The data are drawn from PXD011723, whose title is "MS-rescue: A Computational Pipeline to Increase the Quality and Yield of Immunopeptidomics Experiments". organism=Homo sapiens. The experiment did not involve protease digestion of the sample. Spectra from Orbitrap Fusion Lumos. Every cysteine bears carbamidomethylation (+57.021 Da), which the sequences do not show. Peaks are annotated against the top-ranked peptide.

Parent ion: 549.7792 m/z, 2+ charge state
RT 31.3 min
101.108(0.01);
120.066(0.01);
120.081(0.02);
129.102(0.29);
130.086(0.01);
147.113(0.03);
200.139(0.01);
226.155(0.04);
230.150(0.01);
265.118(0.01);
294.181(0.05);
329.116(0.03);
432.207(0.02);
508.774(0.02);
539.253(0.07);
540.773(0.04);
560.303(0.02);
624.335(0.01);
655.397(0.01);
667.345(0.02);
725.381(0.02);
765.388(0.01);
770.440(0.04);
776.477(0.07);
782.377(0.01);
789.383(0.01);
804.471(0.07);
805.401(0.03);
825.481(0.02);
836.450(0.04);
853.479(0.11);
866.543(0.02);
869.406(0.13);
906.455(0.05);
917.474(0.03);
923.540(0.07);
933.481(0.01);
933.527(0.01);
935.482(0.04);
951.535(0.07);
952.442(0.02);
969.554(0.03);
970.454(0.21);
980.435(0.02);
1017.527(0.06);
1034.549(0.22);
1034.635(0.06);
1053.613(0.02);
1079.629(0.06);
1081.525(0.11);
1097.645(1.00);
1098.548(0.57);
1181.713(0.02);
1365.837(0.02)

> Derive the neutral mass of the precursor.
1097.544 Da, where the mass equals 2 times (m/z − 1.00728).

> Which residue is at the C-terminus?
Tyrosine, symbol Y.

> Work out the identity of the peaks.
y2+: 329.116
y4+: 539.253
y5+: 667.345
y6+: 782.377
y7+: 869.406
y8+: 970.454
b2+: 230.150
b4+: 432.207
b5+: 560.303
b7+: 770.440
b8+: 917.474
y2-CH4SO+: 265.118
y8-CH4SO+: 906.455
y8-H2O+: 952.442
b8-CH4SO+: 853.479
a1+: 101.108
p-H2O++: 540.773
p+: 1098.548

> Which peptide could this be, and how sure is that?
KTSDKPLM[+15.9949]Y (prob. 99%)

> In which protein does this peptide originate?
Ubinuclein-2 (UBN2, Q6ZU65), residues 972 to 980.

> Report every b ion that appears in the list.
b2, b4, b5, b7 and b8.

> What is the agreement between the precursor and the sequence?
The calculated value is m/z 549.7786, and the resulting error is +1.0 ppm.

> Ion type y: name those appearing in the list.
y2, y4, y5, y6, y7 and y8.